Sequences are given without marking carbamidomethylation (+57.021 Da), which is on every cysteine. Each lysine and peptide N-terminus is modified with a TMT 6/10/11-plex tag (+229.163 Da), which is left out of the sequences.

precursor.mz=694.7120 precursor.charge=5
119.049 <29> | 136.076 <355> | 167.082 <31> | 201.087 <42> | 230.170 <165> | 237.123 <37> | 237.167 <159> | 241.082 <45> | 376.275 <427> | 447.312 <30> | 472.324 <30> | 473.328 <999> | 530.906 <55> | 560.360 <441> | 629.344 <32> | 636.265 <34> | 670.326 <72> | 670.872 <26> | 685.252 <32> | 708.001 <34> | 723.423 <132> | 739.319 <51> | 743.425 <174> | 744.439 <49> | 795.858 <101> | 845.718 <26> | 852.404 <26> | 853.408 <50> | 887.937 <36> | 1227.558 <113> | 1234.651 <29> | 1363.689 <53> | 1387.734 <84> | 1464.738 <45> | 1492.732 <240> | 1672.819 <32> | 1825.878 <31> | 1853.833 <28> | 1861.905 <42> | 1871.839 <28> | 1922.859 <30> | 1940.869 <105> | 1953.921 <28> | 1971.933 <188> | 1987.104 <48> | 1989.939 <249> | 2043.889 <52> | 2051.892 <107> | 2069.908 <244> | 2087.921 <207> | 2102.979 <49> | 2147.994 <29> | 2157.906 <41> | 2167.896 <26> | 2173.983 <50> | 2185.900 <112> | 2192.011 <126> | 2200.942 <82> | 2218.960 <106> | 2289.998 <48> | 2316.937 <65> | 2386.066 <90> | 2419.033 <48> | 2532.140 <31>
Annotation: 376.275 y1+ | 473.328 y2+ | 237.167 y2++ | 560.360 y3+ | 723.423 y4+ | 743.425 b4+ | 795.858 b10++ | 530.906 b10+++ | 2185.900 b15+ | 2316.937 b16+ | 1234.651 b8-H3PO4+ | 1363.689 b9-H3PO4+ | 1492.732 b10-H3PO4+ | 1871.839 b13-H3PO4+ | 2087.921 b15-H3PO4+ | 2167.896 b15-H2O+ | 2218.960 b16-H3PO4+ | 2289.998 b17-H3PO4+ | 2419.033 b18-H3PO4+ | 2157.906 a15+ | 201.087 int AE | 136.076 Imm-Y | 230.170 intact tag
Peptide call: IERDS[+79.9663]REHEEPT[+79.9663]TSEMAEETYSPK, uncertain; IERDS[+79.9663]REHEEPTT[+79.9663]SEMAEETYSPK, outside chance; IERDS[+79.9663]REHEEPTTS[+79.9663]EMAEETYSPK, outside chance
Species: Homo sapiens
Measured neutral mass: 3468.524 Da

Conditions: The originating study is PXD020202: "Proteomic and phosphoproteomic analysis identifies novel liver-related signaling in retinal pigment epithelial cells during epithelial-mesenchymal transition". The sample was obtained from Homo sapiens. The study examines early signaling and protein abundance changes during epithelial-mesenchymal transition of human induced pluripotent stem cell-derived retinal pigment epithelium monolayers. EMT was induced by enzymatic dissociation or by co-treatment with TGF-beta and TNF-alpha, and the proteome and phosphoproteome were measured at 1 hour and 12 hours. Ten samples were multiplexed with TMT 10-plex. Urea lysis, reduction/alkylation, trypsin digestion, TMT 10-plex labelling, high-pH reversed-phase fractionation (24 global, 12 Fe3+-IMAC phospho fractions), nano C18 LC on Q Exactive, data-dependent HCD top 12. Experimental condition: strain: hiPSC-derived retinal pigment epithelium (from IMR-90 fibroblast iPSCs); material: cells. Protein digestion was performed with trypsin. Data were collected on Q Exactive. Fragment peaks have been charge-reduced to 1+ wherever their charge could be determined.